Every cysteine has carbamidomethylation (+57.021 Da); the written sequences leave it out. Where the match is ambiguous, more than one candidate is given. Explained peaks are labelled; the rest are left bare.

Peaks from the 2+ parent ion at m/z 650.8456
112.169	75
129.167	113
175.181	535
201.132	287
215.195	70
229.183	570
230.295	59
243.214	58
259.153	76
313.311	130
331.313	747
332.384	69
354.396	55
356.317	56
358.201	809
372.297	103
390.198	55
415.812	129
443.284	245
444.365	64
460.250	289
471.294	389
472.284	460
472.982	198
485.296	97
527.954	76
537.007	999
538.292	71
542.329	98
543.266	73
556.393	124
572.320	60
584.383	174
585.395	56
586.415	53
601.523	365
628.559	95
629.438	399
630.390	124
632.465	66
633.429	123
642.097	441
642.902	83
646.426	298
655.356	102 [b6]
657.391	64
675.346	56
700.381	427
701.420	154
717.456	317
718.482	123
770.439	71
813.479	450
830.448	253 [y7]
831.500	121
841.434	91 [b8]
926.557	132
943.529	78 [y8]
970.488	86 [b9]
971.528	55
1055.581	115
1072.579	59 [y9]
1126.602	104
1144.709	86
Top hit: VEEILAGEERR
Confidence: high, 90%
Next best: none
PTMs: none; Molecular formula: C54H93N17O20; Mass error: -1.3 ppm; Intensity explained: 5%; Neutral mass: 1299.677 Da; Order not fixed by the main ion series: V1-E2, L5-A6, G7-E8

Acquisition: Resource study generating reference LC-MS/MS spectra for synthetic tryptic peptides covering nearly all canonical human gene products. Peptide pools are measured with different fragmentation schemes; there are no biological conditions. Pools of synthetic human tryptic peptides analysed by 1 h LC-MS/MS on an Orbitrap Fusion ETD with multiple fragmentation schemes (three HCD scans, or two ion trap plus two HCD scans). Sample details: run type: standard. Dissociation method: HCD. Source: synthetic peptides.